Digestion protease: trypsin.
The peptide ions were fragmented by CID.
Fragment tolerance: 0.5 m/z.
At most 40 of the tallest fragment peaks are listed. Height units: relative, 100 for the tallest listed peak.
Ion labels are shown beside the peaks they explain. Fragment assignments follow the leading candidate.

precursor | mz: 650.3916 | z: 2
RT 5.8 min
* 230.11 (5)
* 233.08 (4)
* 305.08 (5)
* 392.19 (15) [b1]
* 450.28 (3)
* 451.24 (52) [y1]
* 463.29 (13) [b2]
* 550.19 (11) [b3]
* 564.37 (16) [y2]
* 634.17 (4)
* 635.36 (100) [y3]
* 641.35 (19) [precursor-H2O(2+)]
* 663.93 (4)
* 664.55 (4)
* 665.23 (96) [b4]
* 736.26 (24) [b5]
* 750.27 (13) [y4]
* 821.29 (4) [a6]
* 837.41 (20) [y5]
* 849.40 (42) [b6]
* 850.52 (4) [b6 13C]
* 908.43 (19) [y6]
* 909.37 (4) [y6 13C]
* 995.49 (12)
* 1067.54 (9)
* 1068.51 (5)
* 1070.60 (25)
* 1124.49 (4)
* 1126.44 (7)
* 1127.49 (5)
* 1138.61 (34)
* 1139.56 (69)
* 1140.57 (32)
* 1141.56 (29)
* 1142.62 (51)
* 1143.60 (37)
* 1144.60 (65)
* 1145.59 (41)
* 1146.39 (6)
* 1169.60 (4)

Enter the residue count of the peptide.
It contains 7 residues.

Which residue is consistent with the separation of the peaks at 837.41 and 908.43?
Peak-to-peak difference 71.02; matches alanine (A), residue mass 71.04.

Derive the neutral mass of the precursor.
The value is 1298.769 Da, the product of (m/z − 1.00728) and 2.

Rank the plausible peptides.
[+304.2054]-SASDALK[+304.2054]
Chance of being right: 0.99

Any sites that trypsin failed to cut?
Missed cleavages: none.

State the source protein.
Small ribosomal subunit protein eS1A (RPS1A, P33442), residues 56 to 62.